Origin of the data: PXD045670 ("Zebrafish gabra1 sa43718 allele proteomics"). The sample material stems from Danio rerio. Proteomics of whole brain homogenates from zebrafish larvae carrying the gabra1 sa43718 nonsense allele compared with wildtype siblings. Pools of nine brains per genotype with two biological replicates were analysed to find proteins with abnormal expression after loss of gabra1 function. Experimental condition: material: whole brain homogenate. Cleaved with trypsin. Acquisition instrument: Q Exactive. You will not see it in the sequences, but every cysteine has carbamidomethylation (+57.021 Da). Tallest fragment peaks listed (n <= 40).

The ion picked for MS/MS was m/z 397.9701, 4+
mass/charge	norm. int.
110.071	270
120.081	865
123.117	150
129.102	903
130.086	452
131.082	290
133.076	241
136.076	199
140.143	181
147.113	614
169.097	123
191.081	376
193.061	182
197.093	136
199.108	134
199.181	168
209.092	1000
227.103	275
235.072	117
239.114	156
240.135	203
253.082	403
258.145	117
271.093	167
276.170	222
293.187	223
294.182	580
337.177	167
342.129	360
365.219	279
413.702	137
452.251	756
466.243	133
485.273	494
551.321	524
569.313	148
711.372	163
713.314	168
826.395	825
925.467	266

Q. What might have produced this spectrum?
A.
* LKGADPEDVIVSAFK - very high

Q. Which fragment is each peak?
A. 120.081 is F immonium, 129.102 is y1-H2O, 130.086 is y1-NH3, 147.113 is y1, 199.108 is internal PE-CO, 209.092 is internal PE-H2O, 227.103 is internal PE, 240.135 is internal VSA-H2O, 258.145 is internal VSA, 276.170 is y2-H2O, 294.182 is y2, 342.129 is internal DPE, 365.219 is y3, 413.702 is b8 2+, 452.251 is y4, 485.273 is b5, 551.321 is y5, 569.313 is b11 2+, 711.372 is b7, 826.395 is b8, 925.467 is b9

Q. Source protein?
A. Myosin regulatory light chain 2, skeletal muscle isoform A (mylpfa, O93409), residues 92 to 106 (other genes whose proteins hold it: 1).